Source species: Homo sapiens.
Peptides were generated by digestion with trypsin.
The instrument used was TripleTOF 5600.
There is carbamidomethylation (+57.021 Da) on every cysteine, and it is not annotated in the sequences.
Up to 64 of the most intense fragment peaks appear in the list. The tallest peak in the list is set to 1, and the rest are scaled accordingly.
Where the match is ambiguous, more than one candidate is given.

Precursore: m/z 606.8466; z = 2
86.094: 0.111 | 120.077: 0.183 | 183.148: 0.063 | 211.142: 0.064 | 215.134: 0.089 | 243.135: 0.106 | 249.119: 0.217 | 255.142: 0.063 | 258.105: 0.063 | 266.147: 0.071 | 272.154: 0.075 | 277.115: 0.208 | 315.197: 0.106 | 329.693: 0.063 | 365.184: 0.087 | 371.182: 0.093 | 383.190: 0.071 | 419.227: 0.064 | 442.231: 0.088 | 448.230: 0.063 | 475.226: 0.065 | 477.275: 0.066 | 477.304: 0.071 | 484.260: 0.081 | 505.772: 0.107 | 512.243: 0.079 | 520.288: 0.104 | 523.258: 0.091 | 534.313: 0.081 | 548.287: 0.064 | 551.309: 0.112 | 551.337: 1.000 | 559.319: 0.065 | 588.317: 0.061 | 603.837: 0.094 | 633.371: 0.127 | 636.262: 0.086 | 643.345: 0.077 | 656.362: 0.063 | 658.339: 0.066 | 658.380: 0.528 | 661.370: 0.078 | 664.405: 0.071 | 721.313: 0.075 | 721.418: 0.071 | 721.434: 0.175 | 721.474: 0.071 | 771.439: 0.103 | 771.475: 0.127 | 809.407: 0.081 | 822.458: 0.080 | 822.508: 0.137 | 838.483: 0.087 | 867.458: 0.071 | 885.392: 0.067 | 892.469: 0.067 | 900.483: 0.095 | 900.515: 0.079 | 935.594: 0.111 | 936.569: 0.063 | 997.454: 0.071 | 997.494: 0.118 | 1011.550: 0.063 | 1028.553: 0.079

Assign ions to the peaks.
{"y3": 448.230, "y5": 658.380, "y5++": 329.693, "y7": 900.483, "y8": 1028.553, "b4": 442.231, "y8-H2O++": 505.772, "imm. L/I": 86.094}

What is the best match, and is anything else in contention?
ALQELPLCLR
Certainty: almost certain
Not ruled out: none

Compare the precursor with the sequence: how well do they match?
The error is +7.4 ppm, given a calculated m/z of 606.8421.

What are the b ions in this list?
b4.

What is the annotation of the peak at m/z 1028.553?
The identity of the m/z 1028.553 peak is y8: the last 8 residues (QELPLCLR), charge 1+.

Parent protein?
Cell death regulator Aven (AVEN, Q9NQS1), residues 186 to 195.